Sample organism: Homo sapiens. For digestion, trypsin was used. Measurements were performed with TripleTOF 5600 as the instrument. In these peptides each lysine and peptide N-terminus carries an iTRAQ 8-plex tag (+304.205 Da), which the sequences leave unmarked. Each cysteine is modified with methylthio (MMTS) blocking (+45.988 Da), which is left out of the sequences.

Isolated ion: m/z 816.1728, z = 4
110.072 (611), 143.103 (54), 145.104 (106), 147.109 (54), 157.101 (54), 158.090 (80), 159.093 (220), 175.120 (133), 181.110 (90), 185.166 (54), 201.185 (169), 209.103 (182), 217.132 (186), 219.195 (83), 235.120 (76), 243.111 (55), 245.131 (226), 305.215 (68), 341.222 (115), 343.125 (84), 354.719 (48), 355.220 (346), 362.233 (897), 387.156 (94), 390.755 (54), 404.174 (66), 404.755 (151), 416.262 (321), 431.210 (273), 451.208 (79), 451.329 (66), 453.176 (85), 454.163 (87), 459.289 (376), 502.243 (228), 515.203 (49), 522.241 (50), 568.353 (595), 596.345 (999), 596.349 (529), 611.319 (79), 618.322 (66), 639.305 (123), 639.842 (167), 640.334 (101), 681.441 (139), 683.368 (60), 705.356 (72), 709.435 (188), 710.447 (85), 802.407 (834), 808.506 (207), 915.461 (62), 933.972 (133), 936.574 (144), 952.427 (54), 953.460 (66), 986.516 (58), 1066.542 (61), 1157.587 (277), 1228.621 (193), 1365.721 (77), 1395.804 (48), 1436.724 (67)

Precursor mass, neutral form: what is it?
Take the m/z, subtract 1.00728, multiply what remains by 4, and you get 3260.662 Da.

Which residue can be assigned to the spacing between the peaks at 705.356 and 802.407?
A gap of 97.051 fits proline (P), residue mass 97.053.

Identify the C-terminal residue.
Arginine, i.e. R.

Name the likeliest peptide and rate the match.
- GPHLVQSDGTVPFWAHAGNAIPSSDQIR	near certain, 99%

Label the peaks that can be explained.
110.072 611 H immonium
143.103 54 ?
145.104 106 ?
147.109 54 ?
157.101 54 ?
158.090 80 y1-NH3
159.093 220 W immonium
175.120 133 y1
181.110 90 AH-CO internal
185.166 54 ?
201.185 169 ?
209.103 182 AH internal
217.132 186 PF-CO internal
219.195 83 ?
235.120 76 PH internal
243.111 55 AGN internal
245.131 226 PF internal
305.215 68 intact tag
341.222 115 LVQ internal
343.125 84 ?
354.719 48 ?
355.220 346 b4^2
362.233 897 b1
387.156 94 ?
390.755 54 ?
404.174 66 ?
404.755 151 b5^2
416.262 321 y3
431.210 273 PFW internal
451.208 79 ?
451.329 66 ?
453.176 85 ?
454.163 87 ?
459.289 376 b2
502.243 228 PFWA internal
515.203 49 ?
522.241 50 ?
568.353 595 a3
596.345 999 b3
596.349 529 ?
611.319 79 ?
618.322 66 y5
639.305 123 PFWAH internal
639.842 167 b10-H2O^2
640.334 101 b10-NH3^2
681.441 139 a4
683.368 60 ?
705.356 72 y6
709.435 188 b4
710.447 85 ?
802.407 834 y7
808.506 207 b5
915.461 62 ?
933.972 133 y17^2
936.574 144 b6
952.427 54 ?
953.460 66 ?
986.516 58 y9
1066.542 61 ?
1157.587 277 y11
1228.621 193 y12
1365.721 77 ?
1395.804 48 ?
1436.724 67 y14

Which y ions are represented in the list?
y1, y3, y5, y6, y7, y9, y11, y12, y14 and y17.